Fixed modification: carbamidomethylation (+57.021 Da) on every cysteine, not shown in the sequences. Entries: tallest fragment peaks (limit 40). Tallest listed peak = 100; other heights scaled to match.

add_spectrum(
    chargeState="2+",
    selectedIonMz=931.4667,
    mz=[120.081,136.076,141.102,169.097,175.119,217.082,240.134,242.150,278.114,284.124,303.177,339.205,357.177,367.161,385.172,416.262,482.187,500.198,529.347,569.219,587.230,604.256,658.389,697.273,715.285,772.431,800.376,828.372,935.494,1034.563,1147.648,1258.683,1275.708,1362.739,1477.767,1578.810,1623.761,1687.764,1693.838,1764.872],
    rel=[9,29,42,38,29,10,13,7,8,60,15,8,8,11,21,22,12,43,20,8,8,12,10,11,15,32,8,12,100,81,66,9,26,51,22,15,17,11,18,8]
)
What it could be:
1. PADTDSQLVYNEILQR (confidence 0.99)
Mods: none; Precursor mass error: -1.6 ppm; Bond coverage: 15 of 15; Neutral mass: 1860.919 Da
Annotation: imm(Y) 136.076, a2 141.102, b2 169.097, y1 175.119, internal-DT 217.082, internal-QL 242.150, internal-YN 278.114, b3 284.124, y2 303.177, a4 357.177, b4-H2O 367.161, b4 385.172, y3 416.262, b5-H2O 482.187, b5 500.198, y4 529.347, b6-H2O 569.219, b6 587.230, y5 658.389, b7-H2O 697.273, b7 715.285, y6 772.431, a8 800.376, b8 828.372, y7 935.494, y8 1034.563, y9 1147.648, y10-NH3 1258.683, y10 1275.708, y11 1362.739, y12 1477.767, y13 1578.810, y14 1693.838, y15 1764.872

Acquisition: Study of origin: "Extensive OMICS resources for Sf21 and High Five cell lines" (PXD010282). Organisms in this study: Spodoptera frugiperda and Trichoplusia ni. Experimental condition: strain: Sf21; material: cells; extract: tryptic peptides, high pH reversed-phase prefractionated; method: MaxQuant Andromeda peak list, HCD FTMS. Proteins were digested with trypsin. Fragments with a clear isotope pattern were recalculated as singly charged ions.